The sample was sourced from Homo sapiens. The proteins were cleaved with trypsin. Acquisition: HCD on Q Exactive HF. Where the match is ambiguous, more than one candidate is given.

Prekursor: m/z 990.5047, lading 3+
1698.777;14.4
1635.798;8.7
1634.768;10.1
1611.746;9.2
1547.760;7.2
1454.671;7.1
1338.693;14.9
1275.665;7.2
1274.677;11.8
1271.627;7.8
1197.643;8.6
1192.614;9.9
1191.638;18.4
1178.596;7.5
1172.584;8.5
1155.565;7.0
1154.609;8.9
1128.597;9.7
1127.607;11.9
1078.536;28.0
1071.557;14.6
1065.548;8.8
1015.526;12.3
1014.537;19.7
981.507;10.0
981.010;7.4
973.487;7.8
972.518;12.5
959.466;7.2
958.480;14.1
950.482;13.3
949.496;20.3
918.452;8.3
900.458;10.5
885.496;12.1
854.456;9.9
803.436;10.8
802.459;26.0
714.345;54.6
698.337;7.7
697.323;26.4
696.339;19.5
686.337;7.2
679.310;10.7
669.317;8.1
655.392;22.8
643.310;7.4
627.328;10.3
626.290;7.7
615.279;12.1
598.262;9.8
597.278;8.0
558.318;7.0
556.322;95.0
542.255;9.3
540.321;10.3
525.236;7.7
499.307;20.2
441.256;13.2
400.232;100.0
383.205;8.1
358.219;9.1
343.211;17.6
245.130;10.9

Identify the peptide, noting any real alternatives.
ATAGEANVPFITVSGSEFLEM(ox)FVGVGPAR (confidence 99%)

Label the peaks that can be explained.
y3 = 343.211, y4 = 400.232, y5 = 499.307, y6 = 556.322, y7 = 655.392, y8 = 802.459, y9 = 949.496, y10 = 1078.536, y11 = 1191.638, y12 = 1338.693, b7 = 615.279, b8 = 714.345, b10 = 958.480, b11 = 1071.557, b12 = 1172.584, y4-NH3 = 383.205, y9-CH4SO = 885.496, y10-CH4SO = 1014.537, b8-H2O = 696.339, b8-NH3 = 697.323, b12-NH3 = 1155.565, internal PF = 245.130

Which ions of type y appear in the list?
y3, y4, y5, y6, y7, y8, y9, y10, y11 and y12.